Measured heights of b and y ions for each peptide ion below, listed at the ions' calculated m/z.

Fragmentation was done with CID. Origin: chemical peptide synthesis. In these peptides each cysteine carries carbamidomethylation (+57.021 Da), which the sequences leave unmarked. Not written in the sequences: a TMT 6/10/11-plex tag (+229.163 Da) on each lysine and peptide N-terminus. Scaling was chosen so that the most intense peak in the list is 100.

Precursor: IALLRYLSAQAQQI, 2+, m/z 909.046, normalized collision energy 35
343.254[3.0] <b1>
414.291[3.0] <b2>
459.256[4.0] <y4>
527.375[7.0] <b3>
536.858[2.0] <b7²⁺>
580.374[3.0] <b8²⁺>
587.315[1.0] <y5>
589.320[1.0] <y10²⁺>
615.892[2.0] <b9²⁺>
640.460[5.0] <b4>
658.352[2.0] <y6>
679.922[25.0] <b10²⁺>
715.440[19.0] <b11²⁺>
737.922[2.0] <y13²⁺>
745.384[4.0] <y7>
779.469[49.0] <b12²⁺>
796.561[15.0] <b5>
843.499[100.0] <b13²⁺>
858.468[3.0] <y8>
959.624[3.0] <b6>
1021.531[1.0] <y9>
1072.708[21.0] <b7>
1159.740[11.0] <b8>
1177.632[5.0] <y10>
1230.777[15.0] <b9>
1290.716[3.0] <y11>
1358.836[13.0] <b10>
1403.801[4.0] <y12>
1429.873[14.0] <b11>
1474.838[10.0] <y13>
1557.931[8.0] <b12>

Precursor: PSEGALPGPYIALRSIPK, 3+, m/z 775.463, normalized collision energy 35
376.276[26.9] <y1>
414.255[9.6] <b2>
415.276[11.5] <y5²⁺>
473.328[100.0] <y2>
507.337[3.8] <y7²⁺>
543.298[34.6] <b3>
563.879[5.8] <y8²⁺>
586.413[13.5] <y3>
600.319[19.2] <b4>
645.411[5.8] <y9²⁺>
671.356[57.7] <b5>
673.445[25.0] <y4>
693.937[9.6] <y10²⁺>
722.448[15.4] <y11²⁺>
784.440[94.2] <b6>
826.472[30.8] <b14²⁺>
827.516[28.9] <y13²⁺>
829.546[5.8] <y5>
863.035[17.3] <y14²⁺>
869.988[13.5] <b15²⁺>
881.493[3.8] <b7>
891.546[36.5] <y15²⁺>
926.530[19.2] <b16²⁺>
938.514[13.5] <b8>
942.630[5.8] <y6>
956.067[23.1] <y16²⁺>
975.057[3.8] <b17²⁺>
999.583[23.1] <y17²⁺>
1013.667[9.6] <y7>
1126.751[3.8] <y8>
1198.631[5.8] <b10>
1311.715[7.7] <b11>
1382.752[7.7] <b12>
1386.867[9.6] <y10>
1443.889[3.8] <y11>
1495.836[1.9] <b13>
1540.941[28.9] <y12>
1654.025[1.9] <y13>
1852.053[3.8] <b16>

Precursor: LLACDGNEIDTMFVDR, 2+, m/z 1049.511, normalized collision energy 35
343.254[14.0] <b1>
389.214[2.0] <y3>
456.338[23.0] <b2>
527.375[16.0] <b3>
536.283[5.0] <y4>
667.323[4.0] <y5>
687.406[8.0] <b4>
768.371[100.0] <y6>
802.433[98.0] <b5>
859.455[4.0] <b6>
883.398[12.0] <y7>
973.497[9.0] <b7>
996.482[17.0] <y8>
1102.540[25.0] <b8>
1125.525[5.0] <y9>
1215.624[14.0] <b9>
1239.567[3.0] <y10>
1296.589[90.0] <y11>
1330.651[68.0] <b10>
1411.616[10.0] <y12>
1431.699[5.0] <b11>
1562.739[5.0] <b12>
1571.646[11.0] <y13>
1642.684[18.0] <y14>
1709.808[4.0] <b13>
1755.768[15.0] <y15>
1808.876[2.0] <b14>
1923.903[17.0] <b15>

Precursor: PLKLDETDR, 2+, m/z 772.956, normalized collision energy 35
290.146[2.0] <y2>
391.194[16.0] <y3>
440.307[3.0] <b2>
455.828[3.0] <b4²⁺>
513.342[25.0] <b5²⁺>
520.236[89.0] <y4>
553.306[2.0] <y7²⁺>
577.863[4.0] <b6²⁺>
628.387[4.0] <b7²⁺>
635.263[6.0] <y5>
685.900[49.0] <b8²⁺>
748.347[10.0] <y6>
797.565[9.0] <b3>
910.649[6.0] <b4>
1025.676[100.0] <b5>
1105.605[4.0] <y7>
1154.719[13.0] <b6>
1218.689[1.0] <y8>
1255.766[2.0] <b7>
1370.793[72.0] <b8>

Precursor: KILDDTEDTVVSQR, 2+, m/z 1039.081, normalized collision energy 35
390.210[2.3] <y3>
489.278[4.5] <y4>
587.428[34.1] <b1>
588.346[9.1] <y5>
689.394[93.2] <y6>
694.887[11.4] <b8²⁺>
700.512[13.6] <b2>
745.411[9.1] <b9²⁺>
794.945[6.8] <b10²⁺>
804.421[20.5] <y7>
813.596[15.9] <b3>
844.480[6.8] <b11²⁺>
887.996[2.3] <b12²⁺>
928.623[100.0] <b4>
933.464[4.5] <y8>
952.025[9.1] <b13²⁺>
1043.650[20.5] <b5>
1149.538[68.2] <y10>
1264.565[13.6] <y11>
1273.740[11.4] <b7>
1377.649[15.9] <y12>
1388.767[68.2] <b8>
1489.815[2.3] <b9>
1490.733[22.7] <y13>
1588.883[4.5] <b10>
1687.952[6.8] <b11>
1903.042[4.5] <b13>